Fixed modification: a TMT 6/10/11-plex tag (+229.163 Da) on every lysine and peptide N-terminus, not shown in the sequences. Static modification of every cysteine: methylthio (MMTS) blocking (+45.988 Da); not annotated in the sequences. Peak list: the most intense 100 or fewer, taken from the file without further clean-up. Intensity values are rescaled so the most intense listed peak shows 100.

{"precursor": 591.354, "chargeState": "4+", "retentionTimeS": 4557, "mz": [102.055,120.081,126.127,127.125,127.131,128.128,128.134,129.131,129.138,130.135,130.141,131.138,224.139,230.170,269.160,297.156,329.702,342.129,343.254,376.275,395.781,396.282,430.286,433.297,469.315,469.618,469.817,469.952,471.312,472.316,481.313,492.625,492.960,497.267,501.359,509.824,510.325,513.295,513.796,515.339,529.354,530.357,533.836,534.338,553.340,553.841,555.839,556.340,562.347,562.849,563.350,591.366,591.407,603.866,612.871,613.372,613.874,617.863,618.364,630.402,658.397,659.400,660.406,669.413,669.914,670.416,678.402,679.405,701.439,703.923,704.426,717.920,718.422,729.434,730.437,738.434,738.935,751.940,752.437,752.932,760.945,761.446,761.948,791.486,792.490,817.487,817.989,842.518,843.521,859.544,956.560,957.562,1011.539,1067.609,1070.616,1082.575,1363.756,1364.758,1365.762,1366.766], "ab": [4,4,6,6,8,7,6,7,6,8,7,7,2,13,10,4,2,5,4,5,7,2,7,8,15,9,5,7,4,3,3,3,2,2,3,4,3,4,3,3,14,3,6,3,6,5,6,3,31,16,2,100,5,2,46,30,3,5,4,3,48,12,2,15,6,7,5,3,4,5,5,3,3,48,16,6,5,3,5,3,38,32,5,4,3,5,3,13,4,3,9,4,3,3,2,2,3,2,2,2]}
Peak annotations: 376.275 (y1+) | 433.297 (y2+) | 395.781 (y3++) | 469.315 (y4++) | 533.836 (y5++) | 562.347 (y6++) | 612.871 (y7++) | 669.413 (y8++) | 703.923 (y9++) | 469.618 (y9+++) | 760.945 (y10++) | 817.487 (y11++) | 343.254 (b1+) | 430.286 (b2+) | 529.354 (b3+) | 658.397 (b4+) | 729.434 (b5+) | 842.518 (b6+) | 956.560 (b7+) | 553.340 (y6-H2O++) | 603.866 (y7-H2O++) | 751.940 (y10-H2O++) | 752.437 (y10-NH3++) | 501.359 (a3+) | 630.402 (a4+) | 701.439 (a5+) | 297.156 (LNS[Dehydrated] internal) | 102.055 (imm(E)) | 120.081 (imm(F)) | 230.170 (intact tag) | 126.127 (reporter) | 127.125 (reporter) | 127.131 (reporter) | 128.128 (reporter) | 128.134 (reporter) | 129.131 (reporter) | 129.138 (reporter) | 130.135 (reporter) | 130.141 (reporter) | 131.138 (reporter) | 396.282 (y3++ 13C) | 469.817 (y4++ 13C) | 469.952 (y9+++ 13C) | 530.357 (b3+ 13C) | 534.338 (y5++ 13C) | 553.841 (y6-H2O++ 13C) | 562.849 (y6++ 13C) | 563.350 (y6++ 13C2) | 613.372 (y7++ 13C) | 613.874 (y7++ 13C2) | 659.400 (b4+ 13C) | 660.406 (b4+ 13C2) | 669.914 (y8++ 13C) | 670.416 (y8++ 13C2) | 704.426 (y9++ 13C) | 730.437 (b5+ 13C) | 752.932 (y10-NH3++ 13C) | 761.446 (y10++ 13C) | 761.948 (y10++ 13C2) | 817.989 (y11++ 13C) | 843.521 (b6+ 13C) | 957.562 (b7+ 13C)
Matches:
* LSVEALNS[Dehydrated]LTGEFKGK [highly likely]
Mods: dehydration on S8; Monoisotopic mass: 2361.3876 Da; From protein: Creatine kinase M-type (Ckm, P07310); Taxon: Mus musculus; Precursor neutral mass: 2361.387 Da; Order not fixed by the main ion series: none

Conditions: Sample source (organism): Mus musculus. The study asks how the natural compound Corylin delays aging in mice, using proteome, phosphoproteome and lysine acetylome profiling of quadriceps, kidney and liver from male and female mice. Young, aged, and aged Corylin-treated mice are compared, with samples multiplexed by TMT 10-plex labeling alongside a pooled reference channel. These runs are the phosphoproteome part. Sample conditions: strain: C57BL/6J; material: quadriceps muscle; extract: TiO2 phosphopeptide enrichment (acetyl-lysine flow-through); sex: female; mixed groups: young, aged, aged + Corylin, pooled reference. The proteins were cleaved with trypsin. Recorded on Orbitrap Fusion Lumos.